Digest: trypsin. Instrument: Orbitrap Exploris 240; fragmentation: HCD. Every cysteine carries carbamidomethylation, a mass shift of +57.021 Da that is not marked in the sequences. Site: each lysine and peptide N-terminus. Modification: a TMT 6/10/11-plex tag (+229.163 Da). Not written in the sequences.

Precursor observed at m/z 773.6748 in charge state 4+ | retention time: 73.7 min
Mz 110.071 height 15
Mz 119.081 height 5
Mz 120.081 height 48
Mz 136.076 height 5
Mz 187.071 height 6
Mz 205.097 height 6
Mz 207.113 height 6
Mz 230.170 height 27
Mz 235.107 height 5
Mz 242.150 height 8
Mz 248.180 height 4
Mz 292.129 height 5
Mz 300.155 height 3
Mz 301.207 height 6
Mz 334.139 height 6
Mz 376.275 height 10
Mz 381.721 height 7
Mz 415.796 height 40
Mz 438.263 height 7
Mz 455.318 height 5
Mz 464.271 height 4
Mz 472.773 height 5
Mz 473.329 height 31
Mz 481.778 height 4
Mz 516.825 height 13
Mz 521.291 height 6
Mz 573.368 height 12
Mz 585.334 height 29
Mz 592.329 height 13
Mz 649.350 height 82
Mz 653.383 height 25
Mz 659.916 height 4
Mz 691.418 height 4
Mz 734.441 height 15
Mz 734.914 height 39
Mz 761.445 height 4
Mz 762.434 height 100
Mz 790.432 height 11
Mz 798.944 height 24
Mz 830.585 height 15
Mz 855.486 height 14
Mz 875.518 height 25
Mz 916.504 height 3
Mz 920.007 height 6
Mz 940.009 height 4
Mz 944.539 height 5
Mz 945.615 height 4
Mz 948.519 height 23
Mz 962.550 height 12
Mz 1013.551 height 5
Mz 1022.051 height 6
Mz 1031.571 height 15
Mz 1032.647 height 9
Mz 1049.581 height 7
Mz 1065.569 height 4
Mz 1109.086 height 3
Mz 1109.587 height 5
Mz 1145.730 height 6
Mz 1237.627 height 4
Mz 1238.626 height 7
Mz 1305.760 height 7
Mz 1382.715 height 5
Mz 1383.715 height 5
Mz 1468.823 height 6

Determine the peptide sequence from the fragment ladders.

Given a precursor m/z of 773.6748 and a charge of 4+, the neutral mass equals 3090.670 Da.

The y ions, taken from the C-terminus, build up from water plus a proton (19.018):
y1 376.275: +357.257 = K(+229.16)
y2 473.329: +97.054 = P
y3 830.585: +357.256 = K(+229.16)
y4 945.615: +115.030 = D
y5 1032.647: +87.032 = S
y6 1145.730: +113.083 = L/I
y7 1305.760: +160.030 = C(+57.02)
y8 1468.823: +163.063 = Y
What remains between the final y ion and the whole peptide (MH+)? 1622.85 = a gap of unknown composition

Reading the b ions from the N-terminus, with a proton (1.007) as the start:
b1 301.207: +300.200 = A with the terminal +229.16
b2 464.271: +163.064 = Y
b3 521.291: +57.020 = G
b4 592.329: +71.038 = A
b5 649.350: +57.021 = G
b6 762.434: +113.084 = L/I
b7 875.518: +113.084 = L/I
b8 962.550: +87.032 = S
b9 1049.581: +87.031 = S
b? 1382.715: +333.134 = a mass that would fit F + W, or M(+15.99) + W

The complement of y 1468.823 lies 241.15 from b 1382.715: a mass that would fit L/I + Q

These singly charged ions give only part of the sequence: AYGAGLLSS[333.134][241.15]YCLSDKPK. Read L as L or I.

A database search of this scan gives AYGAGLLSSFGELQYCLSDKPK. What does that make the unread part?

Gap 333.134 -> FGE (333.132)
Gap 241.15 -> LQ (241.143)
The peptide's calculated mass is 3090.667 Da.

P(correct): 99%
Labelled peaks:
y1+: 376.28
y2+: 473.33
y3+: 830.59
y3++: 415.80
y4+: 945.62
y5+: 1032.65
y5++: 516.83
y6+: 1145.73
y6++: 573.37
y7+: 1305.76
y7++: 653.38
y8+: 1468.82
y8++: 734.91
y9++: 798.94
y10++: 855.49
y11++: 920.01
y12++: 948.52
y13++: 1022.05
y14++: 1065.57
y15++: 1109.09
b1+: 301.21
b2+: 464.27
b3+: 521.29
b4+: 592.33
b5+: 649.35
b6+: 762.43
b7+: 875.52
b8+: 962.55
b9+: 1049.58
b12+: 1382.72
y2-H2O+: 455.32
y9-NH3++: 790.43
y12-NH3++: 940.01
b8-H2O+: 944.54
b9-H2O+: 1031.57
a6+: 734.44
GE internal: 187.07
FG internal: 205.10
SF-CO internal: 207.11
SF internal: 235.11
LQ internal: 242.15
QY internal: 292.13
GEL internal: 300.16
FGE internal: 334.14
imm F: 120.08
imm Y: 136.08
whole tag: 230.17
y15++ M+1: 1109.59
b12+ M+1: 1383.72